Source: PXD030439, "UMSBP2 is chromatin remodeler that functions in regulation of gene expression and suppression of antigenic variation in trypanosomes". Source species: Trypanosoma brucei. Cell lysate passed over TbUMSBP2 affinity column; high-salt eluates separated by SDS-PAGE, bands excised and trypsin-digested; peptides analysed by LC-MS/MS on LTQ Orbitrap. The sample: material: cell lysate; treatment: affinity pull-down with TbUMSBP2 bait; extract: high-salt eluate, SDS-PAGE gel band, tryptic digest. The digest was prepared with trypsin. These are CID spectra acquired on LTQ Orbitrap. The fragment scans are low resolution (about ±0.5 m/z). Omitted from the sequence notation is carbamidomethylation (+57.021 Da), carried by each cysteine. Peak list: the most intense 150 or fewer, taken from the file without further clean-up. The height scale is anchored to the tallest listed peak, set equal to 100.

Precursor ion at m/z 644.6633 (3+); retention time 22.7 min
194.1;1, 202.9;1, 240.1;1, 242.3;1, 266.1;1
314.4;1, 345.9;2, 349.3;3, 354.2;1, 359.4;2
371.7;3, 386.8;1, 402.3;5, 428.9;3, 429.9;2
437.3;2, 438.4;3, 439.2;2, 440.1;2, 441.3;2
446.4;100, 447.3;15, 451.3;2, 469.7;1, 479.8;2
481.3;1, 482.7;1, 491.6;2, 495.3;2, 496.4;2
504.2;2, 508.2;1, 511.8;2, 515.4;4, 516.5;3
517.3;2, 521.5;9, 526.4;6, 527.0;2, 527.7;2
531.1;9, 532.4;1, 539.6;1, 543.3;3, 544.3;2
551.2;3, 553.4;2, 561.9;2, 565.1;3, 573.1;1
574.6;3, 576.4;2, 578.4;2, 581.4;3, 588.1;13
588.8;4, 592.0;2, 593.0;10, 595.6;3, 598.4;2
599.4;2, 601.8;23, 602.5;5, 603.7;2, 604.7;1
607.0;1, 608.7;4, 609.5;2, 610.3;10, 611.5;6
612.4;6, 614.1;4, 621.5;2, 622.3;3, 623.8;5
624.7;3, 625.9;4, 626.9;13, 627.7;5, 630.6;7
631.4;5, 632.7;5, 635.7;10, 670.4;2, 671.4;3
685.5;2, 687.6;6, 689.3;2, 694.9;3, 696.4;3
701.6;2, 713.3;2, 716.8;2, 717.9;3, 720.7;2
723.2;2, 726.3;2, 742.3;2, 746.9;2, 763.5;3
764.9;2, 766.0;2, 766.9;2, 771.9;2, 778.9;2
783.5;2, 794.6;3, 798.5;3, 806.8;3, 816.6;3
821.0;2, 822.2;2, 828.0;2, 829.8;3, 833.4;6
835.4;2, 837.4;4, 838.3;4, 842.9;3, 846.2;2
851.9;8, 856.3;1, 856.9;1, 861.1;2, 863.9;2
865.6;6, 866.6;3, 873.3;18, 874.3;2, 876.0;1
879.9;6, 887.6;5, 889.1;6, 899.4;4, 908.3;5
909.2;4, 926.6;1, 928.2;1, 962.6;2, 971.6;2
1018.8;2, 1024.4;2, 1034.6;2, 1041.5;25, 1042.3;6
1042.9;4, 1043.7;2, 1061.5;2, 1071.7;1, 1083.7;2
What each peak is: 402.3 y3 +QVR, 531.1 y4 +E, 446.4 y7^2+ +GFR, 610.3 y10^2+ +GRD, 588.1 y15^3+, 1041.5 b10, 521.5 b10^2+ or y13^3+, 601.8 y10-NH3^2+ or y10-H2O^2+, 873.3 y7-H2O or y15-NH3^2+, 1042.3 b10 isotope
Candidate: VAAELNDGRDGFREQVR, probability 0.98
Chemical formula: C80H130N28O28
Error: +3.7 ppm
Explained intensity: 35%
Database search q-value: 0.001
Taxon: Trypanosoma brucei
Measured neutral mass: 1930.968 Da
Residues whose order the peaks leave open: V1-A2, A3-D7, G8-D10, G11-R13, Q15-R17